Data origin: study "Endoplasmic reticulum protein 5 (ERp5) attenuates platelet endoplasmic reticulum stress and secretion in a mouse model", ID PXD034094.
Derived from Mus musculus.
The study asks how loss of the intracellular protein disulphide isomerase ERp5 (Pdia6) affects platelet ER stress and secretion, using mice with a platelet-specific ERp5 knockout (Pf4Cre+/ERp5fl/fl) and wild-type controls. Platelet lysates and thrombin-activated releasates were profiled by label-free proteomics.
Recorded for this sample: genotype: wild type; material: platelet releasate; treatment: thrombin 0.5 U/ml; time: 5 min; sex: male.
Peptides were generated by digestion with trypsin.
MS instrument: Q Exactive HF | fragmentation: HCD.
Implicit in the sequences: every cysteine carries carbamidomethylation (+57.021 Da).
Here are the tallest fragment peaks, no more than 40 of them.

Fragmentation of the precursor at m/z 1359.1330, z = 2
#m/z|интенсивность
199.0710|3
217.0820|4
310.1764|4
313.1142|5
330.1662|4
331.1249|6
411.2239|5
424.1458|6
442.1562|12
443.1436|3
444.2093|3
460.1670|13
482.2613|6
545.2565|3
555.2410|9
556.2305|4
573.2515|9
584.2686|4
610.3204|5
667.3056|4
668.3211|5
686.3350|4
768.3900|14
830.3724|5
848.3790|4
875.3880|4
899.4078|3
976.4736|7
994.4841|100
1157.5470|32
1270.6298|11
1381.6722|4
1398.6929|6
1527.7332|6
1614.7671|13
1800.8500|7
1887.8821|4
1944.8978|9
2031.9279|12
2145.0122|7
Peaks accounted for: 310.1764 -> y2 +YK, 411.2239 -> y3 +T, 482.2613 -> y4 +A, 610.3204 -> y5 +Q, 768.3900 -> y7 +GT, 994.4841 -> y9 +PE, 1157.5470 -> y10 +Y, 1270.6298 -> y11 +L, 1398.6929 -> y12 +Q, 1527.7332 -> y13 +E, 1614.7671 -> y14 +S, 1800.8500 -> y15 +W, 1887.8821 -> y16 +S, 1944.8978 -> y17 +G, 2031.9279 -> y18 +S, 2145.0122 -> y19 +L, 331.1249 -> b3 +ENS, 460.1670 -> b4 +E, 573.2515 -> b5 +I, 686.3350 -> b6 +L, 976.4736 -> y9-H2O, 1381.6722 -> y12-NH3, 313.1142 -> b3-H2O, 442.1562 -> b4-H2O, 443.1436 -> b4-NH3, 555.2410 -> b5-H2O, 556.2305 -> b5-NH3, 668.3211 -> b6-H2O, 899.4078 -> b9-H2O, 545.2565 -> a5, 199.0710 -> SE-H2O internal, 217.0820 -> SE internal, 330.1662 -> SEI internal, 444.2093 -> NSEI internal, 584.2686 -> PEGTQA internal
Suggested sequence: ENSEILSGSWSEQLYPEGTQATYK (confidence 95%)
PTMs: none | Precursor mass error: +0.4 ppm | Explained intensity: 94% | Cleavages seen: 18 of 23 | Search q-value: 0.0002 | Protein: Complement factor H (Cfh, P06909) | Residues: 28-51 | Organism: Mus musculus | Observed mass: 2716.251 Da | Order not shown by the fragments: E1-S3, P16-E17, G18-T19, Y23-K24